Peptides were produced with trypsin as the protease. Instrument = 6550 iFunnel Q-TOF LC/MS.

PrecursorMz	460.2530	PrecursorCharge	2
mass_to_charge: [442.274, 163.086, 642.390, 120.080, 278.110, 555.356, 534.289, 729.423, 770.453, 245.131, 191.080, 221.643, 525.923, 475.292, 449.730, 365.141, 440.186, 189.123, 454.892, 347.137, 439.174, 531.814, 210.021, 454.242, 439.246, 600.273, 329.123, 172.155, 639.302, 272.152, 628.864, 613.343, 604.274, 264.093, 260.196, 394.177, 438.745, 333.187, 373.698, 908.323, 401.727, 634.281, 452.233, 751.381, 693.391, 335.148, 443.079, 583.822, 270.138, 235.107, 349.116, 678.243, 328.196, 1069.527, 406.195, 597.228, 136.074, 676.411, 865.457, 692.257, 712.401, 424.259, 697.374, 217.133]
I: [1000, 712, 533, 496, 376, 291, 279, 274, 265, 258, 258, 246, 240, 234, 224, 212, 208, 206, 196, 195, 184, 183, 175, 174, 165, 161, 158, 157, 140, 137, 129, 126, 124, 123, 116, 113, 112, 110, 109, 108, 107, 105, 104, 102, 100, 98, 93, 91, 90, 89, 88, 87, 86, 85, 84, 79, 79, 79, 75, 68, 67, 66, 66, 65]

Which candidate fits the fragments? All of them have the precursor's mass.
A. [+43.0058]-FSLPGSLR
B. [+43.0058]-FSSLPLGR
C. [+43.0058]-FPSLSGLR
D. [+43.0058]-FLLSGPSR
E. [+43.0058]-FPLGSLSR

Final answer: B, [+43.0058]-FSSLPLGR. The matched b and y ions number 4 for A, 8 for B, 2 for C, 2 for D and 2 for E.

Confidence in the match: probable
What each peak is:
y4 442.274
y4++ 221.643
y5 555.356
y6 642.390
y7 729.423
b1 191.080
b2 278.110
b3 365.141
y3-NH3 328.196
y7-NH3 712.401
b3-H2O 347.137
a1 163.086
imm. F 120.080